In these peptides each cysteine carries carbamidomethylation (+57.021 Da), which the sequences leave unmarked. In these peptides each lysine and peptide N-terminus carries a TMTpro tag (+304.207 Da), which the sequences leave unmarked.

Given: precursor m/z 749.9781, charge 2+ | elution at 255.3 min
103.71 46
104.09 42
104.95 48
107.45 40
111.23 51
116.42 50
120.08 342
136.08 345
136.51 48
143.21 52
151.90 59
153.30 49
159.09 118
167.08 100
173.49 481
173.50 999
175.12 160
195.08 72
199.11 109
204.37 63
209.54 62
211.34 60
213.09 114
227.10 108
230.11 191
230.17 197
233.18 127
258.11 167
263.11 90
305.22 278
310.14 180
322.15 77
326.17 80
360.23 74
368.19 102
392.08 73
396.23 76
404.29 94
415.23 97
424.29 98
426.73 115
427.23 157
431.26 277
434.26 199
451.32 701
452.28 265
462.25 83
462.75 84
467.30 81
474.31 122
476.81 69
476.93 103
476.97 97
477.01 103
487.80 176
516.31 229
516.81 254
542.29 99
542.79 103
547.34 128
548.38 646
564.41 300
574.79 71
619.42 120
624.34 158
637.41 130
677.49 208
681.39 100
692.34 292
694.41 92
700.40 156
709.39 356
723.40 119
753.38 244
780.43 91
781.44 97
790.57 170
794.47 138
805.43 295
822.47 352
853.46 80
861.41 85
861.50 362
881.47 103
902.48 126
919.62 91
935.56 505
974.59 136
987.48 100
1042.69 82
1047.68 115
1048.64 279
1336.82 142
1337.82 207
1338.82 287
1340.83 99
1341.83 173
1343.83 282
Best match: FQELLLK
ID confidence: very strong
Modified residues: only the fixed ones
Molecular formula: C59[13C]14H121N11[15N]4O17
Calculated monoisotopic mass: 1497.9416 Da
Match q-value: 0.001
Source protein: PIH1 domain-containing protein 1 (Pih1d1, Q9CQJ2)
Neutral mass: 1497.942 Da
Order not shown by the fragments: none
Peak assignments: {"451.32": "y1", "564.41": "y2", "677.49": "y3", "790.57": "y4", "919.62": "y5", "1047.68": "y6", "452.28": "b1", "709.39": "b3", "822.47": "b4", "935.56": "b5", "1048.64": "b6", "424.29": "a1", "681.39": "a3", "794.47": "a4", "120.08": "imm F", "305.22": "whole tag"}

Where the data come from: The sample was taken from Mus musculus. Digestion: trypsin. The fragmentation method was HCD, and the measurements were made on Orbitrap Fusion.